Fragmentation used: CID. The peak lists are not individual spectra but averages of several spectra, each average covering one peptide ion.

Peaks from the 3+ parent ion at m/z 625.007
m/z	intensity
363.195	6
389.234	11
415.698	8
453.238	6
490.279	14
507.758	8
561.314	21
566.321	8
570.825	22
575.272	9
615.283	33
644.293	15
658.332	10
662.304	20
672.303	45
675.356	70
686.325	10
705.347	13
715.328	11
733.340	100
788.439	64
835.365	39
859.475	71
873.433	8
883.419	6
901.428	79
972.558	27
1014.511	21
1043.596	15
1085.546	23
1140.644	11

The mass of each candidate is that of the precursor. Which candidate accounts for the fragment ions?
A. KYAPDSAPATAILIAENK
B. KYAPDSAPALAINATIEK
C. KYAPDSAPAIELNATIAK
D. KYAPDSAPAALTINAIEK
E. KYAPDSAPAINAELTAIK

B; KYAPDSAPALAINATIEK. Matching b and y ions: 10 for A, 19 for B, 13 for C, 13 for D and 13 for E.

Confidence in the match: 99%
Marked peaks:
- b3, 363.195
- y3, 389.234
- b8^2+, 415.698
- y4, 490.279
- b10^2+, 507.758
- y5, 561.314
- y11^2+, 570.825
- b5, 575.272
- b6-H2O, 644.293
- y6-NH3, 658.332
- b6, 662.304
- y6, 675.356
- a7, 705.347
- b7-H2O, 715.328
- b7, 733.340
- y7, 788.439
- y8, 859.475
- a9, 873.433
- b9-H2O, 883.419
- b9, 901.428
- y9, 972.558
- b10, 1014.511
- y10, 1043.596
- b11, 1085.546
- y11, 1140.644